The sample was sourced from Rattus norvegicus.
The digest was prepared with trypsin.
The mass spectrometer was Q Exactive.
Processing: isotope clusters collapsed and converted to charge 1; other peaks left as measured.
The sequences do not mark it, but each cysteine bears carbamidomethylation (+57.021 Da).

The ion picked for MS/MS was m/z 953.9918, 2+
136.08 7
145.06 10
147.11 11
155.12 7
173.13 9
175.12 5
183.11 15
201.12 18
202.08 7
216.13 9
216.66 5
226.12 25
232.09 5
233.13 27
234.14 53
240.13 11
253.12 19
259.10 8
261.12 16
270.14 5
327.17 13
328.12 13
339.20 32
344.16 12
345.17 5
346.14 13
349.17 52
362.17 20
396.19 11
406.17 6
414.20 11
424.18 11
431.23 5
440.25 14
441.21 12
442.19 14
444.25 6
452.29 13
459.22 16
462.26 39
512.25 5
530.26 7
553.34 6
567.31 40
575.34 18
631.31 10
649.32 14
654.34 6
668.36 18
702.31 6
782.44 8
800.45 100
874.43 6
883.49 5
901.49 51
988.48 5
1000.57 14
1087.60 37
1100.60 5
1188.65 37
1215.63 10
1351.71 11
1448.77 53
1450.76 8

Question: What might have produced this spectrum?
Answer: LSGSNPYTSVTPQIIN(deam)SK
Probability correct: 99%

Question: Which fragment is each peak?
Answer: 800.45 y_7; 1448.77 y_13; 234.14 y_2; 349.17 y_3; 901.49 y_8; 567.31 PQIIN(deam) internal; 462.26 y_4; 1188.65 y_11; 1087.60 y_10; 339.20 PQI internal; 233.13 PY-CO internal; 226.12 PQ internal; 362.17 PYT internal; 575.34 y_5; 201.12 b_2; 261.12 PY internal; 459.22 b_5; 183.11 b_2-H2O; 442.19 b_5-NH3; 1000.57 y_9; 440.25 TPQI internal; 649.32 PYTSVT internal; 327.17 b_4-H2O; 346.14 SGSN internal; 452.29 PQII internal; 344.16 PYT-H2O internal; 441.21 b_5-H2O; 147.11 y_1; 240.13 b_3-H2O; 1351.71 y_12; 145.06 SG internal; 216.13 y_2-H2O; 173.13 a_2; 782.44 y_7-H2O; 259.10 GSN internal; 136.08 immonium Y; 202.08 SN internal; 654.34 PQIIN(deam)S internal; 702.31 b_7-NH3; 444.25 y_4-H2O; 232.09 SGS internal; 345.17 b_4; 883.49 y_8-H2O; 988.48 b_10-H2O

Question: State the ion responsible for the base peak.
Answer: m/z 800.45 is assigned as y_7, that is, the last 7 residues (PQIINSK), charge 1+.

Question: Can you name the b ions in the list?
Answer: b2, b4 and b5.

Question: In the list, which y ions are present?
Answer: y1, y2, y3, y4, y5, y7, y8, y9, y10, y11, y12 and y13.